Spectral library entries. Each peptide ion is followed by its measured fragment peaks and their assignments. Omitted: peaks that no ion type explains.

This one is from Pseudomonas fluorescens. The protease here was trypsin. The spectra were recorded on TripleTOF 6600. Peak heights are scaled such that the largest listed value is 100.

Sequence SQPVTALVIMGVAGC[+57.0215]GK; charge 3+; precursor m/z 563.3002
86.0976 | 38 <imm. L/I>
104.0545 | 4 <imm. M>
216.0987 | 14 <b2>
421.1880 | 15 <y4>
492.2184 | 12 <y5>
581.3646 | 8 <int. PVTALV>
591.2929 | 8 <y6>
648.3120 | 100 <y7>
679.3730 | 5 <b7-H2O>
697.3862 | 12 <b7>
778.4391 | 5 <b8-H2O>
779.3508 | 47 <y8>
796.4488 | 25 <b8>
892.4427 | 13 <y9>
909.5353 | 13 <b9>
991.5040 | 5 <y10>
1472.7941 | 7 <y15>
Certainty: 0.99

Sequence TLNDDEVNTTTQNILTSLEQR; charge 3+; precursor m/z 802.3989
86.0976 | 11 <imm. L/I>
187.1442 | 5 <a2>
432.2172 | 3 <y3>
545.3058 | 2 <y4>
632.3339 | 23 <y5>
688.2806 | 4 <b6>
733.3795 | 56 <y6>
787.3430 | 3 <b7>
846.4697 | 100 <y7>
901.3906 | 2 <b8>
959.5535 | 6 <y8>
1002.4375 | 4 <b9>
1073.5964 | 13 <y9>
1103.4987 | 4 <b10>
1201.6388 | 4 <y10>
1302.7083 | 3 <y11>
1446.6228 | 3 <b13>
1559.7076 | 10 <b14>
Certainty: 0.99

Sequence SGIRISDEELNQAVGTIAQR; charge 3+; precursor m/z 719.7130
86.0979 | 11 <imm. L/I>
374.2122 | 5 <y3>
487.2936 | 3 <y4>
588.3434 | 7 <y5>
645.3677 | 100 <y6>
663.3296 | 3 <b12-NH3++>
729.3879 | 8 <b7>
744.4348 | 74 <y7>
748.3707 | 5 <b14-NH3++>
815.4745 | 37 <y8>
858.4330 | 10 <b8>
919.4590 | 6 <b18-NH3++>
943.5315 | 9 <y9>
987.4709 | 46 <b9>
1057.5693 | 7 <y10>
1100.5565 | 38 <b10>
1214.6025 | 17 <b11>
1342.6663 | 19 <b12>
1395.6855 | 5 <b13-H2O>
1413.6908 | 27 <b13>
1512.7690 | 8 <b14>
Certainty: 0.99